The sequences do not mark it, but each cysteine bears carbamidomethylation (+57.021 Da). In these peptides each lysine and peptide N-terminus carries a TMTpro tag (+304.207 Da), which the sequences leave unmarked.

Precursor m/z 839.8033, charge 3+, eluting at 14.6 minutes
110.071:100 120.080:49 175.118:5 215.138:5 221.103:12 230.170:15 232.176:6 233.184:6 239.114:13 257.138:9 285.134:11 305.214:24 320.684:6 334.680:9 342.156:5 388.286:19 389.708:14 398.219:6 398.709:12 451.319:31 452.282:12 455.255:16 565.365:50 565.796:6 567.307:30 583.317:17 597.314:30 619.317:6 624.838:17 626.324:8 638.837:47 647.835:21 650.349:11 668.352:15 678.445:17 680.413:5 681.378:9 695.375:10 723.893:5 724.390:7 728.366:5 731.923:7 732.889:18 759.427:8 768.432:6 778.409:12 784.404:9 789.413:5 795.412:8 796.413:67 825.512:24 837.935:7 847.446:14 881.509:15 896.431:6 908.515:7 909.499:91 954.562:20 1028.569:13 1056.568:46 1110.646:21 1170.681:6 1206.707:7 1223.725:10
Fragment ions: 451.319 y1 +K; 565.365 y2 +N; 678.445 y3 +L; 825.512 y4 +F; 954.562 y5 +E; 1110.646 y7 +GV; 1223.725 y8 +I; 452.282 b1 +F; 567.307 b2 +D; 668.352 b3 +T; 796.413 b4 +Q; 909.499 b5 +L; 1056.568 b6 +F; 597.314 b7++ +H; 647.835 b8++ +T; 732.889 b10++ +IG; 1206.707 y8-NH3; 650.349 b3-H2O; 778.409 b4-H2O; 638.837 b8-H2O++; 695.375 b9-H2O++; 723.893 b10-H2O++; 724.390 b10-NH3++; 837.935 b12-H2O++; 1028.569 a6; 215.138 int(TI); 221.103 int(HT-H2O); 239.114 int(HT); 257.138 int(FH-CO); 285.134 int(FH); 398.219 int(LFH); 110.071 Imm-H; 120.080 Imm-F; 305.214 tag ion
Proposed peptide: FDTQLFHTIGVEFLNK
Conf.: confident, 99%
Mods: only the fixed ones
Molecular formula: C106[13C]14H183N23[15N]4O31
Calculated monoisotopic mass: 2516.3924 Da
Precursor mass error: -1.7 ppm
Explained intensity: 75%
Cleavages seen: 15 of 15
Source protein: Ras-related protein Rab-9A (RAB9A, P51151)
Residues: 32-47
Organism: Homo sapiens
Neutral mass: 2516.388 Da
Stretches of unproven order: none

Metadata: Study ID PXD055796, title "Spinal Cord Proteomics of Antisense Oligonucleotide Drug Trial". Species sampled: Homo sapiens. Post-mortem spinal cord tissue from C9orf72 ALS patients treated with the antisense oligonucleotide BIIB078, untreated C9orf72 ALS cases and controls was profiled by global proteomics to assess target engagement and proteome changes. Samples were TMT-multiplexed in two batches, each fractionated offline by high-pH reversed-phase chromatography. Conditions of this sample: run type: fraction series; material: spinal cord tissue; extract: high-pH reversed-phase peptide fraction; fraction: 28. Protease used: trypsin. Recorded with HCD fragmentation (instrument: Orbitrap Astral).